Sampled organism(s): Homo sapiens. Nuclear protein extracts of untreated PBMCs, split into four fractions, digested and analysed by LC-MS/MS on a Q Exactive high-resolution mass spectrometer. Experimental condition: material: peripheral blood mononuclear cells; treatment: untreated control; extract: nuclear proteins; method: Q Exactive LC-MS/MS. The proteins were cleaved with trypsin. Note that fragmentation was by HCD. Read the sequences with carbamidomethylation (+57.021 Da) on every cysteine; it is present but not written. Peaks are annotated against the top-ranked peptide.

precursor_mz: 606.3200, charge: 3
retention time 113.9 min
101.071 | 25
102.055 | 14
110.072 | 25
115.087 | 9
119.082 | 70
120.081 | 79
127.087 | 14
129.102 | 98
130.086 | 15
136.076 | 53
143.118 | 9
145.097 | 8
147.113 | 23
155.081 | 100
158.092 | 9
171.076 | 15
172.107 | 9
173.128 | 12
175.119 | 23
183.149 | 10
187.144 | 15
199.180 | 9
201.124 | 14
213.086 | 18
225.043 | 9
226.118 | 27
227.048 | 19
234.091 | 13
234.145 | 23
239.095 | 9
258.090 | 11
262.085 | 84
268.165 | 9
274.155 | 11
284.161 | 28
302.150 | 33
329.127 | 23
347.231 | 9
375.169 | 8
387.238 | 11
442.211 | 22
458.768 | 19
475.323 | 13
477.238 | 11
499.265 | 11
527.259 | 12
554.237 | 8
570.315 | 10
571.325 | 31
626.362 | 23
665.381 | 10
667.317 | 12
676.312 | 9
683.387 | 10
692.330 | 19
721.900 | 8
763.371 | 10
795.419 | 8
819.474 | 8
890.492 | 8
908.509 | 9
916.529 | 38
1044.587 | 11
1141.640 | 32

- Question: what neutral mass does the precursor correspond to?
  Computed: 1815.938 Da. Method: (m/z − 1.00728) × 3.

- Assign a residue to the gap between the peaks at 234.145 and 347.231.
  Here the gap is 113.086, a match for leucine or isoleucine (L/I) with its residue mass of 113.084.

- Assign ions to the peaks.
  147.113 is y1 | 234.145 is y2 | 347.231 is y3 | 475.323 is y4 | 819.474 is y7 | 916.529 is y8 | 458.768 is y8²⁺ | 1044.587 is y10 | 1141.640 is y11 | 571.325 is y11²⁺ | 721.900 is y14²⁺ | 262.085 is b2 | 375.169 is b3 | 676.312 is b6 | 129.102 is y1-H2O | 130.086 is y1-NH3 | 234.091 is a2 | 226.118 is PGA internal | 268.165 is LPG internal | 302.150 is PGF internal | 329.127 is APC internal | 442.211 is PCAI internal | 527.259 is PGFPGA internal | 554.237 is PGAPCA internal | 683.387 is PCAIKI internal | 120.081 is immonium F

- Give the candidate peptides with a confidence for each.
  TCLPGFPGAPCAIKISK
Chance of being right: 0.99

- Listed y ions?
  y1, y2, y3, y4, y7, y8, y10, y11 and y14.

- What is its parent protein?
  Host cell factor 1 (HCFC1, P51610), residues 1885 to 1901.